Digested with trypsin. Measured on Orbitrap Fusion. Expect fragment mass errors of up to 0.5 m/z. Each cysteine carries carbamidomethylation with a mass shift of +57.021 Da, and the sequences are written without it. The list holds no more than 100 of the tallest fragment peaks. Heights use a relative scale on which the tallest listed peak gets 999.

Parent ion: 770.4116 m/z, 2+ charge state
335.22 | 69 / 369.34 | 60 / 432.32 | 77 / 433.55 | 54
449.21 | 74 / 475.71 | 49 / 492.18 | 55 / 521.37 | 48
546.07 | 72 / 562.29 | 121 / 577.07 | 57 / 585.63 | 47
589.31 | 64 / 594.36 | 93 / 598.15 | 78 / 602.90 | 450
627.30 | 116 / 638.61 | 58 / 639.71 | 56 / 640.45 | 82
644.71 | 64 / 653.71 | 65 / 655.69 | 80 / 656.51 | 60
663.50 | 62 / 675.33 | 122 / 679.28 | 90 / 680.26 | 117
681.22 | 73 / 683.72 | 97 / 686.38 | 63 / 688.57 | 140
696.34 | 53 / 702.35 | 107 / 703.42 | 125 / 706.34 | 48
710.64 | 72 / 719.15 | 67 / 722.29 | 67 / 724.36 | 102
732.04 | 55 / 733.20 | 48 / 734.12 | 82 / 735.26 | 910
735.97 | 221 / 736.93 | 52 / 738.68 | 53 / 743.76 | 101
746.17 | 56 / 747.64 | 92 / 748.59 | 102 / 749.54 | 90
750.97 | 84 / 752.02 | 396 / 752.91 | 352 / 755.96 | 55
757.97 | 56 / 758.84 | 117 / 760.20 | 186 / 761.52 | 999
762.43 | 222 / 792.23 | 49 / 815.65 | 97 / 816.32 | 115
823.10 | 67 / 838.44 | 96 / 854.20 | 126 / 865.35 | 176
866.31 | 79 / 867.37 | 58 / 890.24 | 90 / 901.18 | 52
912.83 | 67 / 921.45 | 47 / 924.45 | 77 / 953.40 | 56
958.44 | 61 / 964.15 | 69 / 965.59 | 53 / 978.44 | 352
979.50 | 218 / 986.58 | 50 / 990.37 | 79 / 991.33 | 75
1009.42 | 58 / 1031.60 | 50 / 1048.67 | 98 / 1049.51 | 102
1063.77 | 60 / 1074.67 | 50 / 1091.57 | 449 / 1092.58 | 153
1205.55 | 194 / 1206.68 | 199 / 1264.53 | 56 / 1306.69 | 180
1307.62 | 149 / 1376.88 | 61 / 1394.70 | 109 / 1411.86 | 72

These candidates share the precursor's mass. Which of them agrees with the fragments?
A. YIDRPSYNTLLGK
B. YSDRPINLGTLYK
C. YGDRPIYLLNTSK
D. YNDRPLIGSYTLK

C = YGDRPIYLLNTSK. Matching the b and y ions to the spectrum gives 4 for A, 4 for B, 20 for C and 4 for D.

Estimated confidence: 0.99
Interpreted peaks: 761.52 -> precursor-H2O++ | 602.90 -> y10++ | 1091.57 -> b9+ | 978.44 -> b8+ | 979.50 -> b8+ isotope | 1205.55 -> b10+ | 1306.69 -> b11+ | 865.35 -> b7+ | 1092.58 -> b9+ isotope | 1307.62 -> b11+ isotope | 675.33 -> y6+ | 562.29 -> y5+ | 702.35 -> b6+ | 1048.67 -> y9+ | 838.44 -> y7+ | 866.31 -> b7+ isotope | 449.21 -> y4+ | 335.22 -> y3+ | 589.31 -> b5+ | 492.18 -> b4+ | 1031.60 -> y9-NH3+